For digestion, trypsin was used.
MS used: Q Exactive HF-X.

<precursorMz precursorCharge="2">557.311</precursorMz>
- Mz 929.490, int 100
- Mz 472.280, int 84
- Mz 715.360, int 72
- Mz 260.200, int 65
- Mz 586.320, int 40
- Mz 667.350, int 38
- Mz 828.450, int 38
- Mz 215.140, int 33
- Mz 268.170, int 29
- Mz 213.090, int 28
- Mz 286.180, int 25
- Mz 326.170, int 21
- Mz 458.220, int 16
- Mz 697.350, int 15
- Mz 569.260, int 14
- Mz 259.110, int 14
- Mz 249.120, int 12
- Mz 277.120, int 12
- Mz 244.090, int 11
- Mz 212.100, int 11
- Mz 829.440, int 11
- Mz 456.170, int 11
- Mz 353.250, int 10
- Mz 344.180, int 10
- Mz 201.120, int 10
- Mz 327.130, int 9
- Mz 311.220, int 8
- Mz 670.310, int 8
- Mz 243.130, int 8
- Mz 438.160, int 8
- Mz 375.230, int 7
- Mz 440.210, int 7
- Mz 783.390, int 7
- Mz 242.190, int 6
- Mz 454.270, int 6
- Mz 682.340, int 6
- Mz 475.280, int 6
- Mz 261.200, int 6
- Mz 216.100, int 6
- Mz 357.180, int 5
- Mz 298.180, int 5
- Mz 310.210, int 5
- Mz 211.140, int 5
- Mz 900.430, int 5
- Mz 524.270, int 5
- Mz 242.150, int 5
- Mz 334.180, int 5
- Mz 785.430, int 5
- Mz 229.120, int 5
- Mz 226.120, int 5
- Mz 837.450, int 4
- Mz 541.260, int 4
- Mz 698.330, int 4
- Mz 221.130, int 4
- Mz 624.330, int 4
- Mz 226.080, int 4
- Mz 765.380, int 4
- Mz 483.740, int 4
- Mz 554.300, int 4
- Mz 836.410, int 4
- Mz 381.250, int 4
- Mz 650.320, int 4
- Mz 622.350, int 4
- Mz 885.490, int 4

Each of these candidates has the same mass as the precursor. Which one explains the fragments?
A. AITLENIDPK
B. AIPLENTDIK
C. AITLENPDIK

C (AITLENPDIK). Ion matches (b and y): 6 for A, 3 for B and 8 for C.

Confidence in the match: 0.99
Fragment ions: 260.200 = y_2, 375.230 = y_3, 472.280 = y_4, 586.320 = y_5, 715.360 = y_6, 828.450 = y_7, 929.490 = y_8, 286.180 = b_3, 242.190 = y_2-H2O, 454.270 = y_4-H2O, 697.350 = y_6-H2O, 698.330 = y_6-NH3, 268.170 = b_3-H2O, 381.250 = b_4-H2O, 624.330 = b_6-H2O, 836.410 = b_8-H2O, 213.090 = int. PD, 215.140 = int. IT, 229.120 = int. DI, 327.130 = int. NPD, 357.180 = int. LEN